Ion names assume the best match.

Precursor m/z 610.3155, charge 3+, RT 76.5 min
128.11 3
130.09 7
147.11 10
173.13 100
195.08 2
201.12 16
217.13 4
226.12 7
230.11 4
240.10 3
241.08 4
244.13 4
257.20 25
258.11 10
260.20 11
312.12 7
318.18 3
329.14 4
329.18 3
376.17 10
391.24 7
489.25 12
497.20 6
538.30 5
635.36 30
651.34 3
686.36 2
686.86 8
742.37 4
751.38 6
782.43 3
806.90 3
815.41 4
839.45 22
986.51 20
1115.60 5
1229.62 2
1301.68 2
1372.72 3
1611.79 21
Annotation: y1 +K at 147.11, y2 +L at 260.20, y3 +M at 391.24, y4 +F at 538.30, y5 +P at 635.36, y5²⁺ at 318.18, y6 +F at 782.43, y7 +G at 839.45, y8 +F at 986.51, y12²⁺ at 686.36, b2 +SL at 201.12, b3 +Q at 329.18, y1-NH3 at 130.09, y13-NH3²⁺ at 742.37, y14-NH3 at 1611.79, a2 at 173.13, internal-QE-CO at 230.11, internal-QE-H2O at 240.10, internal-DK at 244.13, internal-QE at 258.11, internal-QEA at 329.14, internal-PFM at 376.17, internal-PFML at 489.25
Peptide call: SLQEAADKFGFPFMLK
Confidence: secure
PTMs: none | Formula: C86H129N19O23S | Theoretical neutral mass: 1827.9229 Da | Explained intensity: 77% | Bonds covered: 11 of 15 | Protein match: Phosphoribosylaminoimidazole carboxylase (SMACR_02914, A0A8S9A0F3) | Residues: 160-175 | Organism: Sordaria macrospora | Order not shown by the fragments: S1-L2, A5-K8

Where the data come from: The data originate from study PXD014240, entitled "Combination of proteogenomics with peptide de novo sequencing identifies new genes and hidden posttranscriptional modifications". The sample was prepared from Sordaria macrospora. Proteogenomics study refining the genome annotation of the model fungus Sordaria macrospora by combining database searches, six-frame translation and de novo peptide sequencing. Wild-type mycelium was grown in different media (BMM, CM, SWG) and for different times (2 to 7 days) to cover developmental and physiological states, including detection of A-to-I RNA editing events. The peptides come from proteins digested with trypsin.